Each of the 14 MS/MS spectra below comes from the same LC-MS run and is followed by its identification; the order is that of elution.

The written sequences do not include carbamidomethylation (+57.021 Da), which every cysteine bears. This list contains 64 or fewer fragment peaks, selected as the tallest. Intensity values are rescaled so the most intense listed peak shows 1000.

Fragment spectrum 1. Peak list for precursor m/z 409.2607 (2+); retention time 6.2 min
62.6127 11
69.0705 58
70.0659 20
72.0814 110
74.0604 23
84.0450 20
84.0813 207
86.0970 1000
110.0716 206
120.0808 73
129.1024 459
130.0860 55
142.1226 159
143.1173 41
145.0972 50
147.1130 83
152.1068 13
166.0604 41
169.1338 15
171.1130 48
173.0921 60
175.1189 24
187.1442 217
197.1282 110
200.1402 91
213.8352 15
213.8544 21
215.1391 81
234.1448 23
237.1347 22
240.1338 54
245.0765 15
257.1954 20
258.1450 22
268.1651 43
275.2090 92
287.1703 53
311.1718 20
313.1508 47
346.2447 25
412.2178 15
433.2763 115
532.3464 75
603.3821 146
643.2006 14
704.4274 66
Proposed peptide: ITAVSAKK
Confidence: 0.99
PTMs: none; Chemical formula: C36H68N10O11; Calculated mass: 816.5069 Da; Mass error: -0.1 ppm; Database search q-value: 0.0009
Matched peaks: [(72.0814, "V immonium"), (74.0604, "T immonium"), (84.0813, "K-NH3 immonium"), (86.0970, "L/I immonium"), (129.1024, "y1-H2O"), (130.0860, "y1-NH3"), (143.1173, "internal AV-CO"), (145.0972, "internal TA-CO"), (147.1130, "y1"), (171.1130, "internal AV"), (173.0921, "internal TA"), (187.1442, "a2"), (197.1282, "b2-H2O"), (200.1402, "internal AK"), (215.1391, "b2"), (240.1338, "internal AVS-H2O"), (257.1954, "y2-H2O"), (258.1450, "internal AVS"), (268.1651, "b3-H2O"), (275.2090, "y2"), (287.1703, "internal SAK"), (346.2447, "y3"), (433.2763, "y4"), (532.3464, "y5"), (603.3821, "y6"), (704.4274, "y7")]

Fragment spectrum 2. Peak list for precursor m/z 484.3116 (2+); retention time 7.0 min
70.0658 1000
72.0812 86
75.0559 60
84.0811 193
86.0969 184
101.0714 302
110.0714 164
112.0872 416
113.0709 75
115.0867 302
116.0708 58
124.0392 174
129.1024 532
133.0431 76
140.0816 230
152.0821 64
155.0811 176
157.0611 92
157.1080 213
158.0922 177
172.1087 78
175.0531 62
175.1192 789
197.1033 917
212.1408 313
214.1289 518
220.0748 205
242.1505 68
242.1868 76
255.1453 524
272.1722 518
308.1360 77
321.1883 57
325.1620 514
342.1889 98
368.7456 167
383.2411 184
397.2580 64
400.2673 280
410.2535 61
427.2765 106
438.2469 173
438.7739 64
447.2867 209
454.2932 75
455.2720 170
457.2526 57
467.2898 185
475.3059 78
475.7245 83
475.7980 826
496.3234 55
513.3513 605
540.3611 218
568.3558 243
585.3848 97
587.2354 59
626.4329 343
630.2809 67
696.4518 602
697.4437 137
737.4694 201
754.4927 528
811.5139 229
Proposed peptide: GRQIIKPR
Confidence: 0.99
PTMs: none; Chemical formula: C42H78N16O10; Calculated mass: 966.6087 Da; Mass error: -0.0 ppm; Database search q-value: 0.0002
Matched peaks: [(70.0658, "P immonium"), (84.0811, "K-NH3 immonium"), (86.0969, "L/I immonium"), (101.0714, "Q immonium"), (112.0872, "R-NH3 immonium"), (157.1080, "y1-H2O"), (158.0922, "y1-NH3"), (175.1192, "y1"), (197.1033, "b2-NH3"), (214.1289, "b2"), (242.1505, "internal QI"), (242.1868, "internal IK"), (255.1453, "y2-NH3"), (272.1722, "y2"), (325.1620, "b3-NH3"), (342.1889, "b3"), (383.2411, "y3-NH3"), (397.2580, "b7^2"), (400.2673, "y3"), (427.2765, "a4"), (438.2469, "b4-NH3"), (447.2867, "y7-NH3^2"), (455.2720, "b4"), (475.3059, "prec-H2O^2"), (475.7980, "prec-NH3^2"), (496.3234, "y4-NH3"), (513.3513, "y4"), (540.3611, "a5"), (568.3558, "b5"), (626.4329, "y5"), (696.4518, "b6"), (737.4694, "y6-NH3"), (754.4927, "y6")]

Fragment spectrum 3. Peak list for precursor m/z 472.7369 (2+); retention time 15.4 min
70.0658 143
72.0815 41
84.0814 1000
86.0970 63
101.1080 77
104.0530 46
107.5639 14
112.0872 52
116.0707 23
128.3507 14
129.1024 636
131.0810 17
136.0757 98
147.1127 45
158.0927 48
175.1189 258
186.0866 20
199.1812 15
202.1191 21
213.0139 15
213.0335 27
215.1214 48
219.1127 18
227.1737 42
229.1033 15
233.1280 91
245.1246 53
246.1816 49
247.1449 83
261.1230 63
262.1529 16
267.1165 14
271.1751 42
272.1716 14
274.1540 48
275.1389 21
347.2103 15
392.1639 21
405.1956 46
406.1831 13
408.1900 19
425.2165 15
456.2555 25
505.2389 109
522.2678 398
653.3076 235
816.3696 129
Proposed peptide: KYMPYSR
Confidence: 0.99
PTMs: none; Chemical formula: C43H65N11O11S; Calculated mass: 943.4586 Da; Mass error: +0.7 ppm; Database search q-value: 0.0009
Matched peaks: [(70.0658, "P immonium"), (84.0814, "K-NH3 immonium"), (101.1080, "a1"), (104.0530, "M immonium"), (112.0872, "R-NH3 immonium"), (136.0757, "Y immonium"), (158.0927, "y1-NH3"), (175.1189, "y1"), (233.1280, "internal PY-CO"), (245.1246, "y2-NH3"), (261.1230, "internal PY"), (262.1529, "y2"), (274.1540, "b2-H2O"), (275.1389, "b2-NH3"), (392.1639, "internal YMP"), (405.1956, "b3-H2O"), (406.1831, "b3-NH3"), (408.1900, "y3-NH3"), (425.2165, "y3"), (505.2389, "y4-NH3"), (522.2678, "y4"), (653.3076, "y5"), (816.3696, "y6")]

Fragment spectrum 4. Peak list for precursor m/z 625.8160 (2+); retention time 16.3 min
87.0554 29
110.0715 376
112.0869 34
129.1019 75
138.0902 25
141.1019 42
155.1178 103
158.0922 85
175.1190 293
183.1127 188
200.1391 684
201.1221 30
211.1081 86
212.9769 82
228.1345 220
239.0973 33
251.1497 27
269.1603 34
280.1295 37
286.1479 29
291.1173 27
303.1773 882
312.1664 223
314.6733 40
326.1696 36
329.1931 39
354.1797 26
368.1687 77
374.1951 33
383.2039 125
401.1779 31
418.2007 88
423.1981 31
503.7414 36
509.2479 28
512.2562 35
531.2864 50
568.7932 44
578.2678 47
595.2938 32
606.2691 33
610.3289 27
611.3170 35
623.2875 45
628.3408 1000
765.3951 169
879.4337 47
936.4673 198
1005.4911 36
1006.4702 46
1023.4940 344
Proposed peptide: NLSGNHPLDGAR
Confidence: 0.99
PTMs: none; Chemical formula: C51H83N19O18; Calculated mass: 1249.6163 Da; Mass error: +0.9 ppm; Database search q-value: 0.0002
Matched peaks: [(87.0554, "a1"), (110.0715, "H immonium"), (112.0869, "R-NH3 immonium"), (158.0922, "y1-NH3"), (175.1190, "y1"), (183.1127, "internal LS-H2O"), (200.1391, "a2"), (201.1221, "internal LS"), (211.1081, "b2-NH3"), (228.1345, "b2"), (286.1479, "y3-NH3"), (303.1773, "y3"), (314.6733, "y6^2"), (326.1696, "internal PLD"), (354.1797, "b4-H2O"), (374.1951, "y7-H2O^2"), (383.2039, "y7^2"), (401.1779, "y4-NH3"), (418.2007, "y4"), (503.7414, "y10-NH3^2"), (512.2562, "y10^2"), (531.2864, "y5"), (568.7932, "y11^2"), (595.2938, "a6"), (606.2691, "b6-NH3"), (610.3289, "y6-H2O"), (611.3170, "y6-NH3"), (623.2875, "b6"), (628.3408, "y6"), (765.3951, "y7"), (879.4337, "y8"), (936.4673, "y9"), (1006.4702, "y10-NH3"), (1023.4940, "y10")]

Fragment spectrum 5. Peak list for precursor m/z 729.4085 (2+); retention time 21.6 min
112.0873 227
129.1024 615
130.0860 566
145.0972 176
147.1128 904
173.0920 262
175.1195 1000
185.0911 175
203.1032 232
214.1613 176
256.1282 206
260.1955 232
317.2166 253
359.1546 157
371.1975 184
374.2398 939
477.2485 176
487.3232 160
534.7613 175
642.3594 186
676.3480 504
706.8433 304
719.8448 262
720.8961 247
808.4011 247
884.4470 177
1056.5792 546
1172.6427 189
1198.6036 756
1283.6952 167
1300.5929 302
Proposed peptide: ERDKLNQSLGGIK
Confidence: 0.99
PTMs: none; Chemical formula: C61H108N20O21; Calculated mass: 1456.7998 Da; Mass error: +1.8 ppm; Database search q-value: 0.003
Matched peaks: [(112.0873, "R-NH3 immonium"), (129.1024, "y1-H2O"), (130.0860, "y1-NH3"), (147.1128, "y1"), (260.1955, "y2"), (317.2166, "y3"), (374.2398, "y4"), (477.2485, "b8-H2O^2"), (487.3232, "y5"), (642.3594, "b5"), (720.8961, "prec-NH3^2"), (884.4470, "b7"), (1172.6427, "y11"), (1198.6036, "b11")]

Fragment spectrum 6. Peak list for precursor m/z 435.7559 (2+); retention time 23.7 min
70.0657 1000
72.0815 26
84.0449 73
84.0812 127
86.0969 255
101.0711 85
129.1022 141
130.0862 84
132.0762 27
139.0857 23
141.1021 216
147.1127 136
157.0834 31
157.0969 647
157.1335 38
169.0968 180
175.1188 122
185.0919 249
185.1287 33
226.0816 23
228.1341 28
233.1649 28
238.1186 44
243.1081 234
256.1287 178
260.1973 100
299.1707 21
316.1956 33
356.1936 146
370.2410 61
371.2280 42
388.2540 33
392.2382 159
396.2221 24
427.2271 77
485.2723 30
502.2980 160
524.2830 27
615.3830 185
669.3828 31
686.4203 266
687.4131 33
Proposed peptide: SPAINQLK
Confidence: 0.99
PTMs: none; Chemical formula: C38H67N11O12; Calculated mass: 869.4971 Da; Mass error: +0.2 ppm; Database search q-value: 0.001
Matched peaks: [(70.0657, "P immonium"), (84.0449, "Q-NH3 immonium"), (84.0812, "K-NH3 immonium"), (86.0969, "L/I immonium"), (101.0711, "Q immonium"), (129.1022, "y1-H2O"), (130.0862, "y1-NH3"), (141.1021, "internal PA-CO"), (147.1127, "y1"), (157.0969, "a2"), (157.1335, "internal AI-CO"), (169.0968, "internal PA"), (185.0919, "b2"), (185.1287, "internal AI"), (228.1341, "a3"), (238.1186, "b3-H2O"), (243.1081, "internal NQ"), (256.1287, "b3"), (260.1973, "y2"), (299.1707, "internal AIN"), (356.1936, "internal INQ"), (371.2280, "y3-NH3"), (388.2540, "y3"), (392.2382, "y7^2"), (396.2221, "internal PAIN"), (427.2271, "internal AINQ"), (485.2723, "y4-NH3"), (502.2980, "y4"), (524.2830, "internal PAINQ"), (615.3830, "y5"), (686.4203, "y6")]

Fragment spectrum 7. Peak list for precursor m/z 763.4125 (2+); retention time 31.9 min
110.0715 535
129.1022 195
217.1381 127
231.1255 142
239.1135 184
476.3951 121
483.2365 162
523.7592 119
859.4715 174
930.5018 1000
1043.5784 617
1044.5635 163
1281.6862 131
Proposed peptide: IMTHIAEEIRNAK
Confidence: 0.90
PTMs: none; Chemical formula: C65H112N20O20S; Calculated mass: 1524.8082 Da; Mass error: +1.4 ppm; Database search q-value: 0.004
Matched peaks: [(110.0715, "H immonium"), (129.1022, "y1-H2O"), (217.1381, "a2"), (239.1135, "internal TH"), (483.2365, "b4"), (859.4715, "y7"), (930.5018, "y8"), (1043.5784, "y9"), (1281.6862, "y11")]

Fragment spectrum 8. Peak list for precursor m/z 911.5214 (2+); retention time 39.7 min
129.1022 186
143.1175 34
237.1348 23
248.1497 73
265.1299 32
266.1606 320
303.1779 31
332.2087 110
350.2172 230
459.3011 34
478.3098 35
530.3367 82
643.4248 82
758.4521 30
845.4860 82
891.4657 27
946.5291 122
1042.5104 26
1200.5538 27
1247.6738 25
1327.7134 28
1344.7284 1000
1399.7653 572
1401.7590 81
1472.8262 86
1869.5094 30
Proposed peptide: LVHKPSGIVIFAQEQR
Confidence: 0.90
PTMs: none; Chemical formula: C83H136N24O22; Calculated mass: 1821.0261 Da; Mass error: +1.2 ppm; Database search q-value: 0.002
Matched peaks: [(237.1348, "internal VH"), (266.1606, "internal HK"), (303.1779, "y2"), (332.2087, "b3-H2O"), (350.2172, "b3"), (478.3098, "b4"), (891.4657, "y7"), (1247.6738, "y11"), (1327.7134, "y12-NH3"), (1344.7284, "y12"), (1472.8262, "y13")]

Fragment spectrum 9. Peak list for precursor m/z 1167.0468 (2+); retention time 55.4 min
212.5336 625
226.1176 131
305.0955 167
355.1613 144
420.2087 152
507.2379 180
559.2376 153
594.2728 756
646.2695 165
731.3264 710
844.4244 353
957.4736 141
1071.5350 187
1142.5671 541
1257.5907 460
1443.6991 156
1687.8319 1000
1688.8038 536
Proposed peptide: DKEGESPFSVDANLLHSSSEGK
Confidence: 0.99
PTMs: none; Chemical formula: C98H153N27O39; Calculated mass: 2332.0819 Da; Mass error: -1.2 ppm; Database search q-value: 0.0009
Matched peaks: [(226.1176, "b2-H2O"), (355.1613, "b3-H2O"), (420.2087, "y4"), (507.2379, "y5"), (559.2376, "b5"), (594.2728, "y6"), (646.2695, "b6"), (731.3264, "y7"), (844.4244, "y8"), (1071.5350, "y10"), (1142.5671, "y11"), (1257.5907, "y12"), (1443.6991, "y14"), (1687.8319, "y16")]

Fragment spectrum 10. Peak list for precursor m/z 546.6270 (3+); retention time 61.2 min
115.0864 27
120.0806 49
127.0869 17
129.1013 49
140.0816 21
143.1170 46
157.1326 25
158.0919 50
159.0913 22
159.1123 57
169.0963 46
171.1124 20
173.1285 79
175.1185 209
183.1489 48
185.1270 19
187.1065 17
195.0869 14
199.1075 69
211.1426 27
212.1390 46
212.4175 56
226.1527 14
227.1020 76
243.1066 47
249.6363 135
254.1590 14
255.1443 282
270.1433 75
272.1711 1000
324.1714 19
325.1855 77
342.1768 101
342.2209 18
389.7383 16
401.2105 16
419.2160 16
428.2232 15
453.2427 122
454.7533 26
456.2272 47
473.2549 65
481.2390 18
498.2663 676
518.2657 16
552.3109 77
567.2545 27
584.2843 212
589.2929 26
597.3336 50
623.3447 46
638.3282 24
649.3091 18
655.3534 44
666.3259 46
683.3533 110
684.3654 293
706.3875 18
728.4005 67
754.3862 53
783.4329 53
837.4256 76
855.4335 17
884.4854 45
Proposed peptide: MPLNQVATVSVPEPR
Confidence: 0.99
PTMs: none; Chemical formula: C71H120N20O22S; Calculated mass: 1636.8607 Da; Mass error: -0.9 ppm; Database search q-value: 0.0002
Matched peaks: [(143.1170, "internal VA-CO"), (158.0919, "y1-NH3"), (159.1123, "internal VS-CO"), (169.0963, "internal VS-H2O"), (171.1124, "internal VA"), (175.1185, "y1"), (183.1489, "internal PL-CO"), (187.1065, "internal VS"), (199.1075, "internal PE-CO"), (211.1426, "internal PL"), (227.1020, "internal PE"), (243.1066, "internal NQ"), (249.6363, "y4^2"), (254.1590, "y2-H2O"), (255.1443, "y2-NH3"), (272.1711, "y2"), (324.1714, "b3-H2O"), (325.1855, "internal PLN"), (342.1768, "internal NQV"), (401.2105, "y3"), (453.2427, "internal PLNQ"), (456.2272, "b4"), (481.2390, "y4-NH3"), (498.2663, "y4"), (552.3109, "internal PLNQV"), (567.2545, "b5-NH3"), (584.2843, "b5"), (597.3336, "y5"), (623.3447, "internal PLNQVA"), (655.3534, "a6"), (666.3259, "b6-NH3"), (683.3533, "b6"), (684.3654, "y6"), (754.3862, "b7"), (783.4329, "y7"), (837.4256, "b8-H2O"), (855.4335, "b8"), (884.4854, "y8")]

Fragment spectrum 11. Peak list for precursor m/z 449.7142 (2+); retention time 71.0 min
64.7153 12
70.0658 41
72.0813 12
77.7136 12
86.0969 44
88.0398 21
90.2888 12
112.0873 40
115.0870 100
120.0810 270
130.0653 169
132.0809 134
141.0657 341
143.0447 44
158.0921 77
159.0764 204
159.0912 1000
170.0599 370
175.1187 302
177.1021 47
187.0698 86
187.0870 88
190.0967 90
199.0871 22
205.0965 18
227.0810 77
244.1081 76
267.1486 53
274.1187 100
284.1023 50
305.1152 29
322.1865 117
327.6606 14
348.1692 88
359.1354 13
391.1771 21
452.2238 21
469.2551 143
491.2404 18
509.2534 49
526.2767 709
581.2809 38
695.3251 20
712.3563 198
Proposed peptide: ADWGFFR
Confidence: 0.99
PTMs: none; Chemical formula: C44H55N11O10; Calculated mass: 897.4133 Da; Mass error: +0.6 ppm; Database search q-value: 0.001
Matched peaks: [(88.0398, "D immonium"), (112.0873, "R-NH3 immonium"), (120.0810, "F immonium"), (158.0921, "y1-NH3"), (159.0764, "a2"), (159.0912, "W immonium"), (175.1187, "y1"), (177.1021, "internal GF-CO"), (187.0698, "b2"), (205.0965, "internal GF"), (244.1081, "internal WG"), (322.1865, "y2"), (348.1692, "y5-NH3^2"), (359.1354, "internal DWG"), (391.1771, "internal WGF"), (452.2238, "y3-NH3"), (469.2551, "y3"), (509.2534, "y4-NH3"), (526.2767, "y4"), (695.3251, "y5-NH3"), (712.3563, "y5")]

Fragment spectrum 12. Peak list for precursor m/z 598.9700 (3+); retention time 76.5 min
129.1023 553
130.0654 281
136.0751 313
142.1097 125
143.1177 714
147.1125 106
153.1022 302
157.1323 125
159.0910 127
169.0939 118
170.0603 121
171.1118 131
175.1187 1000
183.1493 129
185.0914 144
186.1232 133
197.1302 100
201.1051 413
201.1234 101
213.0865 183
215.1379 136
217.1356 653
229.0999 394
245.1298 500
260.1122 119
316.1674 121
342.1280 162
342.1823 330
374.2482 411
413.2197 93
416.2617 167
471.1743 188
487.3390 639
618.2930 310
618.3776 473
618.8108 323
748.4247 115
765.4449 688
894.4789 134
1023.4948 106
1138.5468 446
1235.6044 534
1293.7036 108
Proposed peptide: FPMLAPDEEFMLAKR
Confidence: 0.99
PTMs: none; Chemical formula: C82H127N19O22S2; Calculated mass: 1793.8844 Da; Mass error: +2.1 ppm; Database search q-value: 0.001
Matched peaks: [(175.1187, "y1"), (185.0914, "internal PD-CO"), (201.1051, "internal PM-CO"), (213.0865, "internal PD"), (217.1356, "a2"), (229.0999, "internal PM"), (245.1298, "b2"), (316.1674, "internal MLA"), (342.1280, "internal PDE"), (342.1823, "internal PML"), (374.2482, "y3"), (413.2197, "internal PMLA"), (471.1743, "internal PDEE"), (487.3390, "y4"), (618.3776, "y5"), (748.4247, "y6-NH3"), (765.4449, "y6"), (894.4789, "y7"), (1138.5468, "y9"), (1235.6044, "y10")]

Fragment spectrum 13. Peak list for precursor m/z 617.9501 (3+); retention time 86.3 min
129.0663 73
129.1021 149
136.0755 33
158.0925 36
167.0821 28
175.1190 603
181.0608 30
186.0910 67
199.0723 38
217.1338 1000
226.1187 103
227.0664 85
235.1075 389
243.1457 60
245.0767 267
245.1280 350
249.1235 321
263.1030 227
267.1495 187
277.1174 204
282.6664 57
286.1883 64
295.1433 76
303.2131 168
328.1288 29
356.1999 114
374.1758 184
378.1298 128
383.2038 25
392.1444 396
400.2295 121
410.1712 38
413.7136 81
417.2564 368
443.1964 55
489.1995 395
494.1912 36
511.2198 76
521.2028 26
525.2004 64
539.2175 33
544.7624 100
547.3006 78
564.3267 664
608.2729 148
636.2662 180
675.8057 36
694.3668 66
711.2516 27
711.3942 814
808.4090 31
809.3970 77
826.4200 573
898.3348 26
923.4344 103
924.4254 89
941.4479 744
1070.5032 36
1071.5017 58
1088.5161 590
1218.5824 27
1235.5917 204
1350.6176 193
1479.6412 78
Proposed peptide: GAPFEDFFDDFFNKR
Confidence: 0.99
PTMs: none; Chemical formula: C88H114N20O25; Calculated mass: 1850.8264 Da; Mass error: +1.1 ppm; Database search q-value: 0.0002
Matched peaks: [(129.0663, "b2"), (158.0925, "y1-NH3"), (175.1190, "y1"), (217.1338, "internal PF-CO"), (226.1187, "b3"), (227.0664, "internal ED-H2O"), (235.1075, "internal DF-CO"), (243.1457, "internal NK"), (245.0767, "internal ED"), (245.1280, "internal PF"), (249.1235, "internal FE-CO"), (263.1030, "internal DF"), (267.1495, "internal FF-CO"), (277.1174, "internal FE"), (282.6664, "y4^2"), (286.1883, "y2-NH3"), (295.1433, "internal FF"), (303.2131, "y2"), (356.1999, "y5^2"), (378.1298, "internal FDD"), (392.1444, "internal FED"), (400.2295, "y3-NH3"), (410.1712, "internal DFF"), (413.7136, "y6^2"), (417.2564, "y3"), (489.1995, "internal PFED"), (525.2004, "internal DFFD"), (539.2175, "internal FEDF"), (544.7624, "y8^2"), (547.3006, "y4-NH3"), (564.3267, "y4"), (636.2662, "internal PFEDF"), (675.8057, "y10^2"), (694.3668, "y5-NH3"), (711.3942, "y5"), (808.4090, "y6-H2O"), (809.3970, "y6-NH3"), (826.4200, "y6"), (923.4344, "y7-H2O"), (924.4254, "y7-NH3"), (941.4479, "y7"), (1070.5032, "y8-H2O"), (1088.5161, "y8"), (1235.5917, "y9"), (1350.6176, "y10"), (1479.6412, "y11")]

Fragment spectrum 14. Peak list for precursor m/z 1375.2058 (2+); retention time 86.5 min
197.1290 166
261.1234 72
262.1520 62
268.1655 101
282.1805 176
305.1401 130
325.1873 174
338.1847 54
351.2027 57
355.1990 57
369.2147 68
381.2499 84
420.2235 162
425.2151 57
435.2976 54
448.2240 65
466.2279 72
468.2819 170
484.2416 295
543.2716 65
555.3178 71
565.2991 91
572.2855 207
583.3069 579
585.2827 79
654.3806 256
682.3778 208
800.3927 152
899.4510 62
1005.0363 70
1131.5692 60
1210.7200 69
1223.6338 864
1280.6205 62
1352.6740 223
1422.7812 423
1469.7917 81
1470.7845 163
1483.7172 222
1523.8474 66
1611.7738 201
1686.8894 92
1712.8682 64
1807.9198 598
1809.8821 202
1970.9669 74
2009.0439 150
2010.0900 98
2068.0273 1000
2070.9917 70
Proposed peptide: VPALSDVPYPVQMEPNLVVEFYSR
Confidence: 0.99
PTMs: none; Chemical formula: C127H193N29O37S; Calculated mass: 2748.3833 Da; Mass error: +5.0 ppm; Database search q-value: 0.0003
Matched peaks: [(197.1290, "b2"), (261.1234, "internal PY"), (262.1520, "y2"), (268.1655, "b3"), (282.1805, "internal PAL"), (325.1873, "internal PVQ"), (369.2147, "internal PALS"), (381.2499, "b4"), (425.2151, "y3"), (468.2819, "b5"), (484.2416, "internal PALSD"), (555.3178, "a6"), (565.2991, "b6-H2O"), (572.2855, "y4"), (583.3069, "b6"), (654.3806, "a7"), (682.3778, "b7"), (800.3927, "y6"), (899.4510, "y7"), (1223.6338, "y10"), (1352.6740, "y11"), (1483.7172, "y12"), (1611.7738, "y13"), (1807.9198, "y15"), (1970.9669, "y16"), (2068.0273, "y17")]

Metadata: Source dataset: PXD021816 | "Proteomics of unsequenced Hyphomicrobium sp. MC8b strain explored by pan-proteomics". Sample from Hyphomicrobium sp. MC8b. Sample conditions: strain: MC8b; material: cells; medium: mineral minimal medium; time: exponential phase; genome: PRJEB40967. For digestion, trypsin was used. The measurements were made on Q Exactive HF.